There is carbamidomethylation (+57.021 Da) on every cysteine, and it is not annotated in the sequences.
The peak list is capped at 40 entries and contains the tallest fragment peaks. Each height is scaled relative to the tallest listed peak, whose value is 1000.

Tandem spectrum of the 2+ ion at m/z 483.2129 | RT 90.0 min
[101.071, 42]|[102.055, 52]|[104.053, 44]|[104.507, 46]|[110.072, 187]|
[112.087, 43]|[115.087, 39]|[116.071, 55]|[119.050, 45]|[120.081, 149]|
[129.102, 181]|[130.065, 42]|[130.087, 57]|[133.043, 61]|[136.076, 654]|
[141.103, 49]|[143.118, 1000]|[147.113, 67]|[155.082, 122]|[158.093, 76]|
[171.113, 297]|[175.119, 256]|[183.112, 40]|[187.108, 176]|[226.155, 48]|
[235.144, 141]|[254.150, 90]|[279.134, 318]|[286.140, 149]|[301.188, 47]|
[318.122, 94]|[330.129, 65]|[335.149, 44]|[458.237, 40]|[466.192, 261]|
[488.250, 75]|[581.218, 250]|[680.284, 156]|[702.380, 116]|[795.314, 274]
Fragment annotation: y1 +R = 175.119, y2 +C = 335.149, y3 +M = 466.192, y4 +D = 581.218, y5 +V = 680.284, y6 +D = 795.314, b2 +GL = 171.113, b3 +D = 286.140, y1-NH3 = 158.093, y2-NH3 = 318.122, a2 = 143.118, internal DVD = 330.129, immonium M = 104.053, immonium R-NH3 = 112.087, immonium C(cam) = 133.043
ID: GLDVDMCR 99%
Mods: only the fixed ones
Calculated monoisotopic mass: 964.4106 Da
Precursor mass error: +0.6 ppm
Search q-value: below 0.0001
Protein: General L-amino acid-binding periplasmic protein AapJ (aapJ_2, A0ABR4RI95)
Protein positions: 57-64
Species: Bordetella bronchiseptica
Observed mass: 964.411 Da
Order not shown by the fragments: G1-L2

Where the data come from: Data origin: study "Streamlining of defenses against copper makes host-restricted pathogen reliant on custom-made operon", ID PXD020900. Source species: Bordetella bronchiseptica. Experimental condition: material: cells; medium: Stainer-Scholte medium. The digestion used trypsin. For these measurements the instrument was Q Exactive.